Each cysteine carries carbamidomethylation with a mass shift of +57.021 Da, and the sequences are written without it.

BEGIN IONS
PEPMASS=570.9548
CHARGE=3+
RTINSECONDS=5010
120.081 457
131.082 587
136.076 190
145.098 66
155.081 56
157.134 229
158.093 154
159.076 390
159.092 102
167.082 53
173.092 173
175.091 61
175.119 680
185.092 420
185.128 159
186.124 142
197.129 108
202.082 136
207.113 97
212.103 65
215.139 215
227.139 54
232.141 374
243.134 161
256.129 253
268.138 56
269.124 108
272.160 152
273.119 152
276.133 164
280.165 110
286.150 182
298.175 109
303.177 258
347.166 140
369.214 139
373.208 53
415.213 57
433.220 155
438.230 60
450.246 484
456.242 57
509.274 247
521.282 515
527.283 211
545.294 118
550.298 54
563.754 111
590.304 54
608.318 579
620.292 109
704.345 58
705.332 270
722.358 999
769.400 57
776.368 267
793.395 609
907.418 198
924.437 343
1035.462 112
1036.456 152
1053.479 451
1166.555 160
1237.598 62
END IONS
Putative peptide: SALTTAIEMANSAFQR
P(correct): 0.99
Modified residues: none; Chemical formula: C72H119N21O25S; Precursor error: +1.1 ppm; Matched intensity: 77%; Backbone bonds with an ion: 14 of 15; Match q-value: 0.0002; Protein match: Replicative DNA helicase (HYPDE_30483, N0BB56); Position in protein: 193-208; Measured neutral mass: 1709.843 Da; Order not shown by the fragments: S1-A2
Identified fragments: Imm-F = 120.081, a_2+ = 131.082, internal-TA-CO = 145.098, internal-TA-H2O = 155.081, internal-AL-CO = 157.134, y_1-NH3+ = 158.093, b_2+ = 159.076, internal-TA = 173.092, y_1+ = 175.119, internal-AL = 185.128, internal-LT-H2O = 197.129, internal-NS = 202.082, internal-LT = 215.139, internal-IE = 243.134, b_3+ = 272.160, internal-ANS = 273.119, internal-FQ = 276.133, y_2-NH3+ = 286.150, y_2+ = 303.177, b_4+ = 373.208, y_3-NH3+ = 433.220, y_3+ = 450.246, b_5-H2O+ = 456.242, y_4+ = 521.282, b_6-H2O+ = 527.283, b_6+ = 545.294, y_5-H2O+ = 590.304, y_5+ = 608.318, y_6-H2O+ = 704.345, y_6-NH3+ = 705.332, y_6+ = 722.358, y_7-NH3+ = 776.368, y_7+ = 793.395, y_8-NH3+ = 907.418, y_8+ = 924.437, y_9-H2O+ = 1035.462, y_9-NH3+ = 1036.456, y_9+ = 1053.479, y_10+ = 1166.555, y_11+ = 1237.598

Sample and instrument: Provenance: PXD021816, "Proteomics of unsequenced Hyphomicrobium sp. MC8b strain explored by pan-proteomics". Taxonomy: Hyphomicrobium sp. MC8b. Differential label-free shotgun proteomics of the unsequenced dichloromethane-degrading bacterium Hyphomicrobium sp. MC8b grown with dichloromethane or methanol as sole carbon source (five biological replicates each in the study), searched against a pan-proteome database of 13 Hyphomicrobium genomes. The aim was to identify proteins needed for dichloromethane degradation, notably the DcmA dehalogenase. Experimental condition: strain: MC8b; material: cells; medium: mineral minimal medium; time: exponential phase; genome: PRJEB40967. Protease for the digest: trypsin. Spectra from Q Exactive HF.